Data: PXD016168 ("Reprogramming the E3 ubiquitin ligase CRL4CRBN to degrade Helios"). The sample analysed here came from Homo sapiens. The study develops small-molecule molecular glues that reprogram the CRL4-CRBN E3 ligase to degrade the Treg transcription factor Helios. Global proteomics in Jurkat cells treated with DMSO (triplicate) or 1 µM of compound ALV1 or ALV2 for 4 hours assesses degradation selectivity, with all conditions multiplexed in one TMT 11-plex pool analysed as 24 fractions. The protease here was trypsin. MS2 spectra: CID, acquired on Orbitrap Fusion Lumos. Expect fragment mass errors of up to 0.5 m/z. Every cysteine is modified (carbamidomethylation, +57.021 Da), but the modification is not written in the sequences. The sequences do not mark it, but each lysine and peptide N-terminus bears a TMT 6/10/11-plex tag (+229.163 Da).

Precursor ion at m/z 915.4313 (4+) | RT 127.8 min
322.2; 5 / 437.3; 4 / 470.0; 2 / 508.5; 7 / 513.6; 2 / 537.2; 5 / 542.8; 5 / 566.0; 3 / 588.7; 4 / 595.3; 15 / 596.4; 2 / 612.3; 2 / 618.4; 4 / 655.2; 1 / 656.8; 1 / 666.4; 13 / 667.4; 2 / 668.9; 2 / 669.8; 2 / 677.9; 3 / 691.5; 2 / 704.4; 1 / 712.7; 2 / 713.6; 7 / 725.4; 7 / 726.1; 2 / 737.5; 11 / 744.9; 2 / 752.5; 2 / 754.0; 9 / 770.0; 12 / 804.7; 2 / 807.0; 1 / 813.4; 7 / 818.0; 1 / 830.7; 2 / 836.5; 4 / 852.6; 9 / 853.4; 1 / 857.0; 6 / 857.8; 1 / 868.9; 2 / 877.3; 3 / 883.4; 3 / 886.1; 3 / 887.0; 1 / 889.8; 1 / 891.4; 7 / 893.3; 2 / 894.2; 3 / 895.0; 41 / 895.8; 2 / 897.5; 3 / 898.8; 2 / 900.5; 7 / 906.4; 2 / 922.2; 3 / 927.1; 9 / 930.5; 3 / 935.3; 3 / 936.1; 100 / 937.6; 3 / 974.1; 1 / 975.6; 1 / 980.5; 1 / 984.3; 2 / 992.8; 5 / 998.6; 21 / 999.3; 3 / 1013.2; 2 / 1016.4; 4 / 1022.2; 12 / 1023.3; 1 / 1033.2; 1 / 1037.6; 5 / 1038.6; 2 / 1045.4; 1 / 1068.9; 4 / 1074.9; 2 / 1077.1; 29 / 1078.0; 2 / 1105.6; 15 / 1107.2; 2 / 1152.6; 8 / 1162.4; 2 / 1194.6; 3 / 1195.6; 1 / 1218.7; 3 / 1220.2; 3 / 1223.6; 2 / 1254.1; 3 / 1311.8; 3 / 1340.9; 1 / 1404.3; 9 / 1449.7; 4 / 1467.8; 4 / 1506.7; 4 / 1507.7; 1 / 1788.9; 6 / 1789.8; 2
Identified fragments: {"322.2": "y2 +FR", "437.3": "y3 +D", "508.5": "y4 +A", "595.3": "y5 +S", "666.4": "y6 +A", "852.6": "y7 +W", "1037.6": "y9 +GQ", "1223.6": "y11 +AD", "1449.7": "y13 +PE", "725.4": "y13++", "1506.7": "y14 +G", "754.0": "y14++", "1788.9": "y17 +PGQ", "895.0": "y17++", "930.5": "y18++ +A", "677.9": "b10++", "713.6": "b11++ +A", "770.0": "b12++ +L", "857.0": "b14++ +SS", "900.5": "b15++ +S", "936.1": "b16++ +A", "1013.2": "b18++ +PG", "1077.1": "b19++ +Q", "1105.6": "b20++ +G", "1218.7": "b22++ +PE", "1254.1": "b23++ +A", "1311.8": "b24++ +D", "1404.3": "b26++ +GQ", "998.6": "b6-H2O", "927.1": "b16-H2O++", "596.4": "y5 13C", "667.4": "y6 13C", "853.4": "y7 13C", "1038.6": "y9 13C", "1507.7": "y14 13C", "1789.8": "y17 13C"}
What it could be: {"DRWEEAGPPSALSSSAPGQGPEADGQWASADFR": "near certain, 99%"}
Formula: C155[13C]4H233N44[15N]O55
Calculated monoisotopic mass: 3657.6923 Da
Explained intensity: 67%
Bonds covered: 18 of 32
Source protein: Death-inducer obliterator 1 (DIDO1, Q9BTC0)
Protein's organism: Homo sapiens
Precursor neutral mass: 3657.696 Da